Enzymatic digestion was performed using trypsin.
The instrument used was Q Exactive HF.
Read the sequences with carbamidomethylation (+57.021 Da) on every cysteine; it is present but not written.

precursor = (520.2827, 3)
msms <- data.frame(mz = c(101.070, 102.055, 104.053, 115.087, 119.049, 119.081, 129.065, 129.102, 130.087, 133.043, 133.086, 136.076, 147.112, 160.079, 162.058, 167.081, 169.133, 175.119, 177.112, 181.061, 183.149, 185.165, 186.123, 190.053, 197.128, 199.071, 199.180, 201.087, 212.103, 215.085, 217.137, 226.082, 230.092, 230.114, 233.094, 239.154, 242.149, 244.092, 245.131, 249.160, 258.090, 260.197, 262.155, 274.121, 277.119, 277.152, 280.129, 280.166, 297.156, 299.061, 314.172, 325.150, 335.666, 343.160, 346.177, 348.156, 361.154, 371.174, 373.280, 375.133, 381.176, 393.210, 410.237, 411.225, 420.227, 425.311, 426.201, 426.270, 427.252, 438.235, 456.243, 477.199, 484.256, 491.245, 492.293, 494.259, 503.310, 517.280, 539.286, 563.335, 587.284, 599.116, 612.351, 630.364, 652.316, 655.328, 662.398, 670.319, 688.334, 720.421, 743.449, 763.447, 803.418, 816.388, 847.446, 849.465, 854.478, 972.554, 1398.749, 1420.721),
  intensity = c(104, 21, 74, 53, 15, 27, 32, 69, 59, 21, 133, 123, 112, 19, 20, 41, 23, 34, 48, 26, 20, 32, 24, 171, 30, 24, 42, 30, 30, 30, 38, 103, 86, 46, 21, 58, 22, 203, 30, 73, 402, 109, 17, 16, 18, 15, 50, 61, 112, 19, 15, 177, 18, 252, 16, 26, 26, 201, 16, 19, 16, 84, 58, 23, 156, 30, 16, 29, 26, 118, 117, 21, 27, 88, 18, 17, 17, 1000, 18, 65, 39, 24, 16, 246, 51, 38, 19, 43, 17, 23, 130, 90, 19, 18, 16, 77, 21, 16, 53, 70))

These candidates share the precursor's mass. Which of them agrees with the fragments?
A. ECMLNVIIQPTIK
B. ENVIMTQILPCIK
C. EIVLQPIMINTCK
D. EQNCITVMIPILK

B fits best. b and y ions matched to peaks: 2 for A, 13 for B, 1 for C and 3 for D.

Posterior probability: 0.99
Fragment ions:
  101.07 Q immonium
  102.06 a1
  104.05 M immonium
  129.10 y1-H2O
  130.09 y1-NH3
  133.04 C(cam) immonium
  147.11 y1
  212.10 TQ-H2O internal
  215.09 MT-H2O internal
  217.14 IM-CO internal
  226.08 b2-H2O
  230.11 TQ internal
  233.09 MT internal
  242.15 QI internal
  244.09 b2
  245.13 IM internal
  258.09 PC internal
  260.20 y2
  274.12 CI internal
  325.15 b3-H2O
  343.16 b3
  346.18 IMT internal
  361.15 MTQ internal
  371.17 LPC internal
  420.23 y3
  438.24 b4-H2O
  456.24 b4
  484.26 ILPC internal
  517.28 y4
  587.28 b5
  630.36 y5
  670.32 b6-H2O
  688.33 b6
  743.45 y6
  816.39 b7
  854.48 y7-NH3
  972.55 y8